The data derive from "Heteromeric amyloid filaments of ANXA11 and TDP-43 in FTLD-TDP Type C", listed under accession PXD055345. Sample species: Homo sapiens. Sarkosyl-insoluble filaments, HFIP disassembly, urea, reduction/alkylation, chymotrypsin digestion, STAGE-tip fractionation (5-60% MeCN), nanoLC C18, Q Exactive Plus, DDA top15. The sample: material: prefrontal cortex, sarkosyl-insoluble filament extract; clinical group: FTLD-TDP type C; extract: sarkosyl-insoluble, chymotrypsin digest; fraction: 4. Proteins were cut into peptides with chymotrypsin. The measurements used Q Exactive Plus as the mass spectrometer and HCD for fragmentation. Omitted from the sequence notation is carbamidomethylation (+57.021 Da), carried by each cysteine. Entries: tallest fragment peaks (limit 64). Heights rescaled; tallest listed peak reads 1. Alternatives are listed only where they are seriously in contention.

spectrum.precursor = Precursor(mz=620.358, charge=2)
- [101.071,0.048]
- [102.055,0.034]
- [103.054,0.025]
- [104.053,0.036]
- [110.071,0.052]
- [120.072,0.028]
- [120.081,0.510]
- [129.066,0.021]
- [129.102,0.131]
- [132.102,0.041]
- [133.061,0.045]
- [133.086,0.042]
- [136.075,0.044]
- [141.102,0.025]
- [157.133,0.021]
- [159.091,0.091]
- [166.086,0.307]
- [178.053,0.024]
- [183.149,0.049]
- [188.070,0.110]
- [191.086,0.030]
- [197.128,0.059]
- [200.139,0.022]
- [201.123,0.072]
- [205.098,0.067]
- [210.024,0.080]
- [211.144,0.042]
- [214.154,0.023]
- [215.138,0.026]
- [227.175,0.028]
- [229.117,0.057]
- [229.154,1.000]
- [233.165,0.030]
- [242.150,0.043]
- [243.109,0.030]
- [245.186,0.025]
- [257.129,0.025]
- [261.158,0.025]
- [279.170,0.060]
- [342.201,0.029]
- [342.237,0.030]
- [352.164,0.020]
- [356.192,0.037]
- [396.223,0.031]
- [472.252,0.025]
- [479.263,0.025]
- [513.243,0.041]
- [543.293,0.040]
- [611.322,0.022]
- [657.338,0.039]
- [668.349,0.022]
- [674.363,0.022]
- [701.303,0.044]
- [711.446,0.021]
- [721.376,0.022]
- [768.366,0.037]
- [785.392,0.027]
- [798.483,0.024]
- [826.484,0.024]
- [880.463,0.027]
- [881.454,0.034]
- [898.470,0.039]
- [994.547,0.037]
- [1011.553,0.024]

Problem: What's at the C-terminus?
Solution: Leucine or isoleucine (L/I).

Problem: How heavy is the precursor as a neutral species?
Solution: It comes to 1238.701 Da, via (m/z − 1.00728) × 2.

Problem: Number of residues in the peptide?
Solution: The peptide has 12 residues.

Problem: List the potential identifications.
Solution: GAGPLFNQILPL - 99%

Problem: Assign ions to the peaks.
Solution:
  132.102 y1+
  229.154 y2+
  342.237 y3+
  129.066 b2+
  396.223 b5+
  543.293 b6+
  657.338 b7+
  785.392 b8+
  898.470 b9+
  1011.553 b10+
  211.144 y2-H2O+
  768.366 b8-NH3+
  880.463 b9-H2O+
  881.454 b9-NH3+
  994.547 b10-NH3+
  101.071 a2+
  214.154 internal-QI-CO
  227.175 internal-IL
  233.165 internal-LF-CO
  242.150 internal-QI
  243.109 internal-NQ
  261.158 internal-LF
  356.192 internal-NQI
  472.252 internal-PLFN
  120.081 imm(F)